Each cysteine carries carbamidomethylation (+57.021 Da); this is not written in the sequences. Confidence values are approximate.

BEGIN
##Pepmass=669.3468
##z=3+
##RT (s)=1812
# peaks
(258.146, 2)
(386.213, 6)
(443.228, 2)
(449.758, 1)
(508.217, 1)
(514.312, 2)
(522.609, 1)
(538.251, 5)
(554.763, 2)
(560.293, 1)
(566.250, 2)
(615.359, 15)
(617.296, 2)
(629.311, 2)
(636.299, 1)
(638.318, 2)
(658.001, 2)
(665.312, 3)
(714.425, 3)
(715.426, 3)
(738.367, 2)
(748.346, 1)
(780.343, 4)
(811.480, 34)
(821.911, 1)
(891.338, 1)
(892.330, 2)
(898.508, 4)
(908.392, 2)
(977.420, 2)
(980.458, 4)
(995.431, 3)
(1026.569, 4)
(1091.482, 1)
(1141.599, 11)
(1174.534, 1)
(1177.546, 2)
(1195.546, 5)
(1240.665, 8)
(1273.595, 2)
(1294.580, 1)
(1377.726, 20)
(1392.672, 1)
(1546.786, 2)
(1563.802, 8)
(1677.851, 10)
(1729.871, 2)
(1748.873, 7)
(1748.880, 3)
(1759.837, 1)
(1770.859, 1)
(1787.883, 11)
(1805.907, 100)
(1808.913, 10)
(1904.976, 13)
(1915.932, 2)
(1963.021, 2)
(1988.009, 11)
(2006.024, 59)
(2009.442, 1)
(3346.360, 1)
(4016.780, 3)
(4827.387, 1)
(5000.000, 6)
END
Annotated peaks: y3 +PNR (386.213); y4 +K (514.312); y5 +T (615.359); y6 +V (714.425); y7 +P (811.480); y8 +S (898.508); y8(2+) (449.758); y9 +Q (1026.569); y10 +D (1141.599); y11 +V (1240.665); y12 +H (1377.726); y13 +W (1563.802); y14 +N (1677.851); y15 +A (1748.880); y16 +G (1805.907); y17 +V (1904.976); b3 +TVG (258.146); b5 +AN (443.228); b6 +W (629.311); b9 +HVD (980.458); b10(2+) +Q (554.763); b11 +S (1195.546); y13-NH3 (1546.786); y16-H2O (1787.883); b7-H2O (748.346); b10-NH3 (1091.482); b11-H2O (1177.546); p (2006.024)
Sequence: TVGANWHVDQSPVTKPNR - 0.99
Modified residues: none
Monoisotopic mass: 2005.0130 Da
Bonds covered: 15 of 17
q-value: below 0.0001
Neutral mass: 2005.019 Da
Order taken from the database: P16-R18

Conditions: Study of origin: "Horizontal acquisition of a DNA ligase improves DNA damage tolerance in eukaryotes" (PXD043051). Species: Adineta vaga. Experimental condition: material: whole animal soluble protein extract. The proteins underwent trypsin digestion. Recorded on timsTOF Pro.